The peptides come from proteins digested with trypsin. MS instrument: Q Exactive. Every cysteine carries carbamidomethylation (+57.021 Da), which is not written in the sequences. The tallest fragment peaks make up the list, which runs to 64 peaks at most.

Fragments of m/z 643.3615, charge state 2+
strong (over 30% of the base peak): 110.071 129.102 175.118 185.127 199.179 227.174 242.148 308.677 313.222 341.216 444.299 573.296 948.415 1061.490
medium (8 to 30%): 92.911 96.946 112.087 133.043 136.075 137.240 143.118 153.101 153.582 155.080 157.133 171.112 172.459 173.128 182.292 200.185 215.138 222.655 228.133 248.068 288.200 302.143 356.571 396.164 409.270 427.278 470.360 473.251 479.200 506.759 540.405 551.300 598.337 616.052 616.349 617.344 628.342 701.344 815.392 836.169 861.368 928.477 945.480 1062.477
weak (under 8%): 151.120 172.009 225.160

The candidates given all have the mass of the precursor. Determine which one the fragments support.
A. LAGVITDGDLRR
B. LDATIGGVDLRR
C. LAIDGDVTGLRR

Option A, LAGVITDGDLRR. Totals of matched b and y ions: 8 for A, 3 for B and 4 for C.

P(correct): 0.98
Peak annotations: y1 = 175.118, y3 = 444.299, y5 = 616.349, y8²⁺ = 473.251, y10²⁺ = 551.300, b2 = 185.127, b3 = 242.148, b4 = 341.216, y3-NH3 = 427.278, y5-H2O = 598.337, y7-NH3 = 815.392, y8-NH3 = 928.477, a2 = 157.133, a4 = 313.222, internal AGV = 228.133, imm(R-NH3) = 112.087